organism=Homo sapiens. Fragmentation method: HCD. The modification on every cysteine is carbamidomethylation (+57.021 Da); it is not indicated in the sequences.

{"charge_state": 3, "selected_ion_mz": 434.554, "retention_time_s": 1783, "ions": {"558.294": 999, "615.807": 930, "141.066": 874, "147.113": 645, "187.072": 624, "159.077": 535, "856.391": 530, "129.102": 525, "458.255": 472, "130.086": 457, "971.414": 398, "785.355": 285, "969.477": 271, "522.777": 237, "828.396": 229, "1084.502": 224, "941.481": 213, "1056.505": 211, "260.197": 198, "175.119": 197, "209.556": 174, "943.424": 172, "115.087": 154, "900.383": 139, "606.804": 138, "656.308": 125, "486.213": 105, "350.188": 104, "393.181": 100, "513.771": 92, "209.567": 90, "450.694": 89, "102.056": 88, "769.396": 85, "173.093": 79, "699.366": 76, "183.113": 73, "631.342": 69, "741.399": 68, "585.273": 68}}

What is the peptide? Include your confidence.
1. ADAEQRGENALK: 99%

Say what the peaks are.
558.294,y10 2+
615.807,y11 2+
147.113,y1
187.072,b2
159.077,a2
129.102,y1-H2O
458.255,y8 2+
130.086,y1-NH3
971.414,b9
522.777,y9 2+
260.197,y2
943.424,a9
606.804,y11-H2O 2+
486.213,b9 2+
513.771,y9-H2O 2+
102.056,immonium E
631.342,y6

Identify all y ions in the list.
y1, y2, y6, y8, y9, y10 and y11.

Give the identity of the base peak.
Assignment for m/z 558.294: y10 2+, i.e. the last 10 residues (AEQRGENALK), charge 2+.